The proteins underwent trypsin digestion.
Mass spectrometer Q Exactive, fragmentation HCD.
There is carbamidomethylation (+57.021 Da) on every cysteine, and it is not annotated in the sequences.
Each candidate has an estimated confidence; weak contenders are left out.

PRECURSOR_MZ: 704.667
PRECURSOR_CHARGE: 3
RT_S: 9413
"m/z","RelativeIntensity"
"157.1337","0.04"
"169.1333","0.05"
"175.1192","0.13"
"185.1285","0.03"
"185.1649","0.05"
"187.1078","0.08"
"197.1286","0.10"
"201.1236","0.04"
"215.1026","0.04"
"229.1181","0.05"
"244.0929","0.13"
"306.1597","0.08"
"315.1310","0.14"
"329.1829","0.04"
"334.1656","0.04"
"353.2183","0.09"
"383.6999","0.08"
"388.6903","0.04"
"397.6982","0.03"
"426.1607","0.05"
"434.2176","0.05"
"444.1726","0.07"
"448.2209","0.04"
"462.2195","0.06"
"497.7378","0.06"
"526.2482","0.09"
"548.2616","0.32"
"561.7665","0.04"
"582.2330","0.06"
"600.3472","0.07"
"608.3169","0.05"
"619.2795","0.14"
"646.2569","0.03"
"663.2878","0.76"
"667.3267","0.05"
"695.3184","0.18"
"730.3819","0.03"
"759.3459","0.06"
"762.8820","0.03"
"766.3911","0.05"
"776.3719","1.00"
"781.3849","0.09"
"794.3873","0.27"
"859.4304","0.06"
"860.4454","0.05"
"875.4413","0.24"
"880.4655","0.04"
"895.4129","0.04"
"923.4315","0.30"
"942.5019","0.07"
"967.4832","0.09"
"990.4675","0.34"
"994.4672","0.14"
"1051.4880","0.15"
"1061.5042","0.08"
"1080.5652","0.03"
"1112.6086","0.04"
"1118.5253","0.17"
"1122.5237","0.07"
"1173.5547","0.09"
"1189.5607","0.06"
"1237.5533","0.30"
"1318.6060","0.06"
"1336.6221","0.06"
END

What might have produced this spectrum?
YRDM[Oxidation]LVEAGADVLDNQMR 99%

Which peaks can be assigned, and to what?
175.1192 -> y1, 306.1597 -> y2, 434.2176 -> y3, 548.2616 -> y4, 663.2878 -> y5, 776.3719 -> y6, 388.6903 -> y6²⁺, 875.4413 -> y7, 990.4675 -> y8, 1061.5042 -> y9, 1118.5253 -> y10, 1189.5607 -> y11, 1318.6060 -> y12, 582.2330 -> b4, 695.3184 -> b5, 794.3873 -> b6, 397.6982 -> b6²⁺, 923.4315 -> b7, 462.2195 -> b7²⁺, 994.4672 -> b8, 497.7378 -> b8²⁺, 1051.4880 -> b9, 526.2482 -> b9²⁺, 1122.5237 -> b10, 561.7665 -> b10²⁺, 1237.5533 -> b11, 619.2795 -> b11²⁺, 1336.6221 -> b12, 646.2569 -> y5-NH3, 759.3459 -> y6-NH3, 859.4304 -> b7-CH4SO, 1173.5547 -> b11-CH4SO, 895.4129 -> b16-NH3²⁺, 667.3267 -> a5, 766.3911 -> a6, 187.1078 -> int DV-CO, 201.1236 -> int VE-CO, 215.1026 -> int DV, 229.1181 -> int VE, 244.0929 -> int GAD, 315.1310 -> int AGAD

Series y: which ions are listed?
y1, y2, y3, y4, y5, y6, y7, y8, y9, y10, y11 and y12.

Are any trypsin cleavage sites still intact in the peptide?
1 skipped, after R2.